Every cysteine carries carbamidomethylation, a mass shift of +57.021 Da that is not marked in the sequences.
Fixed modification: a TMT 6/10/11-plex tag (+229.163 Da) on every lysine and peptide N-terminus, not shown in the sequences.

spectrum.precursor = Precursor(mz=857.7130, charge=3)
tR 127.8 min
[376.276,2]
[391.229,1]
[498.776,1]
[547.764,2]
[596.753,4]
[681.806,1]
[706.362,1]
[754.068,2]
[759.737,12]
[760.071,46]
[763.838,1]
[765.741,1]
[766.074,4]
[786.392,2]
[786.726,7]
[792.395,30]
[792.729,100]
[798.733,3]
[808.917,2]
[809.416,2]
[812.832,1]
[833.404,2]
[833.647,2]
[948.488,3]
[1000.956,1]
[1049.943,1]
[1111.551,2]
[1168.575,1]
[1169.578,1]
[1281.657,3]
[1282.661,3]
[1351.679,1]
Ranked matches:
1. FEEALEYGIS[+79.9663]QES[+79.9663]S[+79.9663]RK, 85%
Mods: phosphorylation on S10, phosphorylation on S13 and phosphorylation on S14; Elemental formula: C97[13C]8H168N23[15N]2O43P3; Error: +0.9 ppm; Intensity explained: 9%; Bonds covered: 6 of 15; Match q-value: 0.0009; Protein match: Kelch domain-containing protein, putative (PF3D7_1468100, Q8IKF6); Residues: 1965-1980; Organism: Plasmodium falciparum; Measured neutral mass: 2570.117 Da; Stretches of unproven order: F1-A4, L5-E6, S10-R15
Matched peaks: y1 +K (376.276) | b4 (706.362) | b6 +LE (948.488) | b7 +Y (1111.551) | b8 +G (1168.575) | b9 +I (1281.657) | y7-H3PO4 2+ (596.753) | y9-H3PO4 2+ (681.806) | b8 M+1 (1169.578) | b9 M+1 (1282.661)

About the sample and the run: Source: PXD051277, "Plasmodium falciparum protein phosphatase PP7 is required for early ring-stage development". The sample was prepared from Plasmodium falciparum 3D7. The protein sample was treated with trypsin for digestion. Acquisition: CID on Orbitrap Eclipse.